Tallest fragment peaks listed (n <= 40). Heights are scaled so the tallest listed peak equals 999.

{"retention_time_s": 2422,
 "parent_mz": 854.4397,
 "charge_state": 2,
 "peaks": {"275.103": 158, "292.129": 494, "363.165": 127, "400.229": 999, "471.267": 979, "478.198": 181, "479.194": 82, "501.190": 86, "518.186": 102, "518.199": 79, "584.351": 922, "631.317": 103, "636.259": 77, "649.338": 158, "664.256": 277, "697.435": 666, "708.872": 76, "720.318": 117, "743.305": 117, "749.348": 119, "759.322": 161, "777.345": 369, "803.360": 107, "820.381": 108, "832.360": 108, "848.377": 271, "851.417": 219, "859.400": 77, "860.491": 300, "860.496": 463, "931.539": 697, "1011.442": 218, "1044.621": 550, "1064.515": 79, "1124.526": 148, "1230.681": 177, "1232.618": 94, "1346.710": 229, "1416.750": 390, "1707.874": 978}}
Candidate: YQADGELAYILAPQR
Confidence: 0.99
Mods: none | Calculated mass: 1706.8628 Da | Intensity explained: 83% | From protein: Large ribosomal subunit protein uL2 (rplB, B8H4D7) | Position in protein: 95-109 | Precursor neutral mass: 1706.865 Da
Assigned peaks: y3 at 400.229 | y4 at 471.267 | precursor at 1707.874 | y5 at 584.351 | y8 at 931.539 | y6 at 697.435 | y9 at 1044.621 | b2 at 292.129 | y7 at 860.496 | y13 at 1416.750 | b7 at 777.345 | b6 at 664.256 | b8 at 848.377 | b9 at 1011.442 | b4 at 478.198 | y11 at 1230.681 | b7-H2O at 759.322 | b2-NH3 at 275.103 | b10 at 1124.526 | b3 at 363.165 | a7 at 749.348 | a8 at 820.381 | b5-NH3 at 518.186 | a6 at 636.259 | y13^2 at 708.872

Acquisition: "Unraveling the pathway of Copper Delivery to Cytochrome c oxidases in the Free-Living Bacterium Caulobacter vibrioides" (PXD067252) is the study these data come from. Sample from Caulobacter vibrioides NA1000. Conditions of this sample: strain: NA1000; material: whole cells. Protease: trypsin. The experiment used timsTOF Pro as its mass spectrometer.